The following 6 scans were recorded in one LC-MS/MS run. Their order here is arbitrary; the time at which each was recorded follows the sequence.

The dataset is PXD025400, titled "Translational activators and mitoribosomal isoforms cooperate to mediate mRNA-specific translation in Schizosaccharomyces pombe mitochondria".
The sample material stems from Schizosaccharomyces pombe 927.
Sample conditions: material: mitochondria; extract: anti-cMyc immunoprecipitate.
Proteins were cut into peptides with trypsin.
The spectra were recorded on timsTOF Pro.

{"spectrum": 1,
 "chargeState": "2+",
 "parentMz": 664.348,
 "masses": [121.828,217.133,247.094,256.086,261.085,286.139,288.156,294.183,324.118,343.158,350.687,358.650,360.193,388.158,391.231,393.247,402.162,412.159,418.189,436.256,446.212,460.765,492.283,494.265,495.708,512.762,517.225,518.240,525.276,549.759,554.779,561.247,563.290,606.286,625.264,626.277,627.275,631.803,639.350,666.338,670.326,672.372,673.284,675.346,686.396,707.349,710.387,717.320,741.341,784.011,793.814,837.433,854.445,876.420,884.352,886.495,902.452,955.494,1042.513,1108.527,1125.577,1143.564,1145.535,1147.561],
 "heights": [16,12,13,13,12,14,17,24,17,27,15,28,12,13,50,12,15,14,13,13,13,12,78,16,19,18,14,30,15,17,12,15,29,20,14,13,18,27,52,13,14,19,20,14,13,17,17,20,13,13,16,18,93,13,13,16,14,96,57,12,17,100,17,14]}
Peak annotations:
- y11, 1143.564
- y9, 955.494
- y8, 854.445
- y4, 492.283
- y10, 1042.513
- y5, 639.350
- y3, 391.231
- y11-H2O²⁺, 563.290
- y2, 294.183
- y10-H2O²⁺, 512.762
- y6, 710.387
- y11-H2O, 1125.577
Candidate: AITSTGSAFTPFK
Est. probability: 0.99
Recorded at 65.3 min

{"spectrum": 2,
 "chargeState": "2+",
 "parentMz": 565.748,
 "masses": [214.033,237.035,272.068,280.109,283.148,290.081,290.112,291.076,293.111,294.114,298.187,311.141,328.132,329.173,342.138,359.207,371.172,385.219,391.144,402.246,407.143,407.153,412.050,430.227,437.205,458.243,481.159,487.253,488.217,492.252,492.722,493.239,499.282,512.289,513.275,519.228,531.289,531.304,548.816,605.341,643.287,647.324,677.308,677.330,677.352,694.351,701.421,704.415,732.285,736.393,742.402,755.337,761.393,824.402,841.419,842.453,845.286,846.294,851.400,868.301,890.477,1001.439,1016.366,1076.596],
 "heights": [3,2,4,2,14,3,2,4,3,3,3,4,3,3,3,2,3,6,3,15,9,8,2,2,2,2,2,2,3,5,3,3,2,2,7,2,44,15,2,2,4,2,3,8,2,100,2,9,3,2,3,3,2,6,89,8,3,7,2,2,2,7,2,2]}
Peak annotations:
- y5, 694.351
- y6, 841.419
- y4, 531.289
- y3, 402.246
- int. YEN, 407.153
- y5-NH3, 677.330
- y4-H2O, 513.275
- y3-NH3, 385.219
- b2-H2O, 272.068
- int. FY, 311.141
- int. YE, 293.111
- b2, 290.081
Candidate: EC(cam)FYENLR
Est. probability: 0.99
Recorded at 55.5 min

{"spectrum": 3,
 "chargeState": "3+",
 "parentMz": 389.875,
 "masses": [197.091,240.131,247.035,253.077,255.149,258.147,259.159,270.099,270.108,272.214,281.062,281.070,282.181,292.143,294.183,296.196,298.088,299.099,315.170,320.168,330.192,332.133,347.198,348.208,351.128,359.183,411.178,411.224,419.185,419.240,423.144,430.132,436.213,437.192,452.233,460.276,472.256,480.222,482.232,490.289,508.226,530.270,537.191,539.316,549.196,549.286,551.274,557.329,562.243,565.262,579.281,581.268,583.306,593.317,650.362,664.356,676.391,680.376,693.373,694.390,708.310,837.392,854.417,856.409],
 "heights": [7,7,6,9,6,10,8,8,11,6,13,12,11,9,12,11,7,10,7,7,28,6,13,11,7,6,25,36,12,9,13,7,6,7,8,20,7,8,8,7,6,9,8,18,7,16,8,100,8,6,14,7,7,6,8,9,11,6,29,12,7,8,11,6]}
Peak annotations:
- y5, 557.329
- b7²⁺, 411.224
- y4, 460.276
- y5-H2O, 539.316
- y3, 347.198
- y6, 694.390
- y7, 854.417
- b3-H2O, 296.196
- int. PLA, 282.181
- y6-H2O, 676.391
- y2-H2O, 258.147
- int. HPLA, 419.240
- y7-NH3, 837.392
Candidate: SLIC(cam)HPLAEK
Est. probability: 0.98
Recorded at 41.5 min

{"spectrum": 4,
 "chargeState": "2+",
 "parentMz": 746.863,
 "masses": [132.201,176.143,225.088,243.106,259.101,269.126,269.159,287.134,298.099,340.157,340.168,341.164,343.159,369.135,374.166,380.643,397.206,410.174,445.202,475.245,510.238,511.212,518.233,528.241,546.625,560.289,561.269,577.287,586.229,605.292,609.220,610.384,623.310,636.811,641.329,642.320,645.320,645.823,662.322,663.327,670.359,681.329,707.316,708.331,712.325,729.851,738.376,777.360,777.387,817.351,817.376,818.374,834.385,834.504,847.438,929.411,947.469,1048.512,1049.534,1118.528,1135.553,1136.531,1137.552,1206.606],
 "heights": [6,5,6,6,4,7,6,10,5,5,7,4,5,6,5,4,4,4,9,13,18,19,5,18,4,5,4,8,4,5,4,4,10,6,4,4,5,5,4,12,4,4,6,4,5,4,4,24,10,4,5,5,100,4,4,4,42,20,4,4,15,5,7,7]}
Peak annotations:
- y7, 834.385
- y8, 947.469
- y6, 777.360
- y9, 1048.512
- b6-H2O, 528.241
- y10, 1135.553
- y3, 475.245
- y5, 663.327
- b3, 287.134
- b5, 445.202
- b3-H2O, 269.126
- y11, 1206.606
- int. NTAS, 374.166
- y5-H2O, 645.320
- b4-H2O, 340.157
- b7-H2O, 641.329
- y7-NH3, 817.351
- b7-NH3, 642.320
- y10-NH3, 1118.528
Candidate: ANTASTIGNSTNWR
Est. probability: 0.99
Recorded at 47.3 min

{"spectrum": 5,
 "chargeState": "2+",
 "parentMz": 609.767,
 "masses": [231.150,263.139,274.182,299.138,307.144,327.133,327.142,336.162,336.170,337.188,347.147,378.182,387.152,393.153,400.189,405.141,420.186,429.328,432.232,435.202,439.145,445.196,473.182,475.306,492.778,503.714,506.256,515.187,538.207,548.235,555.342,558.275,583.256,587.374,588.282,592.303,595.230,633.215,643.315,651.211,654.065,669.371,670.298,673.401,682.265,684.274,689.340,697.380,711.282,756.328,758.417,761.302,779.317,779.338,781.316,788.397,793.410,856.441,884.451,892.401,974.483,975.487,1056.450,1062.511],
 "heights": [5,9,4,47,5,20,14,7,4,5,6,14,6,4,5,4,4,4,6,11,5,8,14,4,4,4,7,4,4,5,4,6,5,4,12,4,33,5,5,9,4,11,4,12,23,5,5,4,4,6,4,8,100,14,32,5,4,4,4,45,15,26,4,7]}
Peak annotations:
- y7, 779.317
- a2, 299.138
- y8, 892.401
- y5, 595.230
- y6, 682.265
- b2, 327.133
- y3, 378.182
- int. PSC(cam)GA, 473.182
- y4, 435.202
- y7-H2O, 761.302
- y2, 307.144
- int. PSC(cam)GAC(cam), 633.215
Candidate: YYLPSC(cam)GAC(cam)K
Est. probability: 0.99
Recorded at 47.0 min

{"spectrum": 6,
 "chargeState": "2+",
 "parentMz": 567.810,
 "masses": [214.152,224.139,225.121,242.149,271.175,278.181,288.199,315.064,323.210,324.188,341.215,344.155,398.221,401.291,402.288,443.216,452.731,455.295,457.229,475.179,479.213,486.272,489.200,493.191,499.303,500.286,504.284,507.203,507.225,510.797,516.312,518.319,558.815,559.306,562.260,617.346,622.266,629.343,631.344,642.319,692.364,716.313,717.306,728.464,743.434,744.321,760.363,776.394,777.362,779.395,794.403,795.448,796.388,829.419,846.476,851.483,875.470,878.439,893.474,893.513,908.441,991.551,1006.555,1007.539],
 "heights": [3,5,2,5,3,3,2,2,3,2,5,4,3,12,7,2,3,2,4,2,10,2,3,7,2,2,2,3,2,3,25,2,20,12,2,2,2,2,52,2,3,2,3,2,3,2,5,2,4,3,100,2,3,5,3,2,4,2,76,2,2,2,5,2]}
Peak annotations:
- y6, 794.403
- y7, 893.474
- y5, 631.344
- y4, 516.312
- precursor-H2O²⁺, 558.815
- precursor-NH3²⁺, 559.306
- y3, 401.291
- int. VYDD, 493.191
- y8, 1006.555
- b7-H2O, 829.419
- b2-H2O, 224.139
- b2, 242.149
- b3, 341.215
- int. DDLI, 457.229
- y6-NH3, 777.362
- y7-H2O, 875.470
- a2, 214.152
- b3-H2O, 323.210
- y2-NH3, 271.175
- b6-NH3, 717.306
- b3-NH3, 324.188
- y6-H2O, 776.394
- b4, 504.284
- b4-H2O, 486.272
- b2-NH3, 225.121
- y2, 288.199
- b6-H2O, 716.313
Candidate: QLVYDDLIR
Est. probability: 0.99
Recorded at 69.9 min